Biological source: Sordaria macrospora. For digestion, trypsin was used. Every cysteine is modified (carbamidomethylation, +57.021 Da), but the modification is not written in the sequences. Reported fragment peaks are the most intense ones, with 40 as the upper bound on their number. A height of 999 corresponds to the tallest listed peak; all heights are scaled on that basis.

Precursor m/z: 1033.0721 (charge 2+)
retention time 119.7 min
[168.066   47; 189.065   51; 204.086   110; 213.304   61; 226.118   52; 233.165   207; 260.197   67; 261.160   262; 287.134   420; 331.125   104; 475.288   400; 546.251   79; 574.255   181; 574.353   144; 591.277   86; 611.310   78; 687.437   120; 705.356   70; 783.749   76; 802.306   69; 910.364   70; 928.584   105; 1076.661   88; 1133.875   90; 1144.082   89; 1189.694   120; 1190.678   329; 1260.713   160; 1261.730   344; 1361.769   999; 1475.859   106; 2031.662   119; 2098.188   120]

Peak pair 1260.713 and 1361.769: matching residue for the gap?
The distance between the peaks is 101.056, which fits the residue mass of threonine (T), 101.048.

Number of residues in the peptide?
Residues: 18.

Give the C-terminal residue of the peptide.
K, that is, lysine.

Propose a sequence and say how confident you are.
  IFTDNITANFLQLVSQLK - high

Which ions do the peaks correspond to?
a2 at 233.165, y2 at 260.197, b2 at 261.160, TAN internal at 287.134, TDN internal at 331.125, y4 at 475.288, b5-NH3 at 574.255, y5 at 574.353, b5 at 591.277, y6 at 687.437, y8 at 928.584, y10 at 1189.694, y11 at 1260.713, y12 at 1361.769